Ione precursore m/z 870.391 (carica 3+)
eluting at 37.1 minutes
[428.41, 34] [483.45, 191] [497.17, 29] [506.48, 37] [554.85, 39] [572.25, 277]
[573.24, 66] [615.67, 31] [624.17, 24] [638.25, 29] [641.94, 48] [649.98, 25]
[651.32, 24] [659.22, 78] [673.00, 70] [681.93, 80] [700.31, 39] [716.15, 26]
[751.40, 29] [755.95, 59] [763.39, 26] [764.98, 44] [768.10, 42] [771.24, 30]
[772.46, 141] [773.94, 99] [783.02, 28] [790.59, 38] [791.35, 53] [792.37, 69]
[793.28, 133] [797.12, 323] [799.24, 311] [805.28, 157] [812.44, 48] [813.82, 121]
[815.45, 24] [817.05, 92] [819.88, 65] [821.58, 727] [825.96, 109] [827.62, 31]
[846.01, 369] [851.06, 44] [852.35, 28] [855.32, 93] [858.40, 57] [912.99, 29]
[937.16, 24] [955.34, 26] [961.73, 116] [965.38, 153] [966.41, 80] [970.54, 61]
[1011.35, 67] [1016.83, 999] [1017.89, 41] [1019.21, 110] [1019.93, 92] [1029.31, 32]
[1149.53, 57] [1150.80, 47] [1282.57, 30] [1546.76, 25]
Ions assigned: y6 at 572.25, y7 +Q at 700.31, y8 +A at 771.24, y10 +PP at 965.38, y10^2+ at 483.45, b3 +(tmt)-EHY at 659.22, b5 +PV at 855.32, b7 +SS at 1029.31, b15^2+ at 955.34, y13-H3PO4^2+ at 649.98, b10-H3PO4 at 1282.57, b10-H3PO4^2+ at 641.94, b10-H2O^2+ at 681.93, b12-H3PO4^2+ at 773.94, b12-H2O^2+ at 813.82, b16-H3PO4^2+ at 970.54, b17-H3PO4^2+ or b16^2+ at 1019.21, y6 iso1 at 573.24, y10 iso1 at 966.41
Proposed sequence: (tmt)-EHYPVSSPSS(ph)PS(ph)PPAQPGGVSR 45% / (tmt)-EHYPVSS(ph)PSSPS(ph)PPAQPGGVSR 10% / (tmt)-EHYPVSSPS(ph)SPS(ph)PPAQPGGVSR 5% / (tmt)-EHYPVSS(ph)PSS(ph)PSPPAQPGGVSR 5% / anything else 35%
Measured neutral mass: 2608.151 Da

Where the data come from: Source organism: Homo sapiens. Conditions of this sample: strain: HEK293T; material: cells; extract: phosphopeptide enrichment (Fe-NTA); fraction: 3. Enzymatic digestion was performed using trypsin. Fragmentation was carried out by CID, with Orbitrap Fusion Lumos as the instrument. MS2 resolution: low (0.5 m/z tolerance).